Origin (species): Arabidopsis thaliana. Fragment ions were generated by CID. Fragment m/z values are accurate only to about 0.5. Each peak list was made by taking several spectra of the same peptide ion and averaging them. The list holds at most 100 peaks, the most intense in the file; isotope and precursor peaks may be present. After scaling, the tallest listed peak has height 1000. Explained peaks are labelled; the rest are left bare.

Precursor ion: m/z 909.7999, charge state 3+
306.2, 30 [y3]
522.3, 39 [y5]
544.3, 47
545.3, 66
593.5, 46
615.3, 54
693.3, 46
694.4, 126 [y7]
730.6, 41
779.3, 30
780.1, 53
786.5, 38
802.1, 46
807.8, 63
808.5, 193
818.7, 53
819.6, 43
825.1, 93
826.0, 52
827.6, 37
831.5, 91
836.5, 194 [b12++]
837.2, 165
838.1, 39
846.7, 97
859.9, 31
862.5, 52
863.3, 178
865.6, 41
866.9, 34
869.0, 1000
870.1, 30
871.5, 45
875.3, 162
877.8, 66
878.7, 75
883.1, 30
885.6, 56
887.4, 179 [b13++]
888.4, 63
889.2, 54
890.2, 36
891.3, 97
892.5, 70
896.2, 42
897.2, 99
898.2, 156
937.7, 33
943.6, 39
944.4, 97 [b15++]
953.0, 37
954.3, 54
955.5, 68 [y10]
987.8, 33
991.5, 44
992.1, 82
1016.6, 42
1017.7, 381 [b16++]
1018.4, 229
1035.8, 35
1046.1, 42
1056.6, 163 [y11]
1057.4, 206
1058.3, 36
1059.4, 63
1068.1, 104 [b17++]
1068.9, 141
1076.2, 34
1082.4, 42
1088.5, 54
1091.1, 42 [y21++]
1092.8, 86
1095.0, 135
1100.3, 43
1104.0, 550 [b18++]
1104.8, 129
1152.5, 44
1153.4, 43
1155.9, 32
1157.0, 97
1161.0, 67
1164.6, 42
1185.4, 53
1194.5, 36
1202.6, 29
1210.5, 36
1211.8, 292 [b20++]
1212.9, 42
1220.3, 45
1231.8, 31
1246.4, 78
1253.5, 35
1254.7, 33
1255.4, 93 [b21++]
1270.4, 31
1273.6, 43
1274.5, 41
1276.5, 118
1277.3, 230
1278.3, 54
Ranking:
1. [iTRAQ8plex]-ELGVPIVMHDYLTGGFTAN[Deamidated]TSLS [confident]
Backbone bonds with an ion: 9 of 22; Protein match: Ribulose bisphosphate carboxylase large chain (rbcL, O03042); Species: Arabidopsis thaliana